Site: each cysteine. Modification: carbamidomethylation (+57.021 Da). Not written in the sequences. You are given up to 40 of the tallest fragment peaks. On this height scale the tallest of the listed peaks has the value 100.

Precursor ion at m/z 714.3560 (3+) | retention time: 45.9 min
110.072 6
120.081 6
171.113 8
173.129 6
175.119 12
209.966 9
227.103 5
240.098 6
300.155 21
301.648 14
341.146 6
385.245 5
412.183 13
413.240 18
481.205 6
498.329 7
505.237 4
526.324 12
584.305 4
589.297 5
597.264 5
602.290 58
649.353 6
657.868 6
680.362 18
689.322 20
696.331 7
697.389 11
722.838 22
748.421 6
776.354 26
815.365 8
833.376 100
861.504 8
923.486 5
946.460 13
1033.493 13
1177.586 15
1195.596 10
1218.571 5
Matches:
1. LGELLGNPEGQSLGSSPSQDR (99%)
PTMs: none; Share of listed intensity explained: 84%; Cleavages seen: 14 of 20; Source protein: Zinc finger protein 623 (ZNF623, O75123)
Peak assignments: 833.376 (y8), 602.290 (y5), 776.354 (y7), 722.838 (y14²⁺), 300.155 (b3), 689.322 (y6), 680.362 (b7-NH3), 413.240 (b4), 1177.586 (b12-H2O), 301.648 (y5²⁺), 946.460 (y9), 1033.493 (y10), 412.183 (internal PEGQ), 526.324 (b5), 175.119 (y1), 697.389 (b7), 1195.596 (b12), 815.365 (y8-H2O), 171.113 (b2), 498.329 (a5), 341.146 (internal NPE), 1218.571 (y12), 227.103 (internal PE), 923.486 (b9), 385.245 (a4), 505.237 (y4)

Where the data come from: Sample species: Homo sapiens. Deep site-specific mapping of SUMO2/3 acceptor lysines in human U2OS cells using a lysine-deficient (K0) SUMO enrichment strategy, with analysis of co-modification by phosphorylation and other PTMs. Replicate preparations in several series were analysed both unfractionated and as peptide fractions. Experimental condition: strain: U2OS; material: cells; method: Q Exactive HF; fraction: F3. Cleavage enzyme: trypsin. Fragmentation | HCD.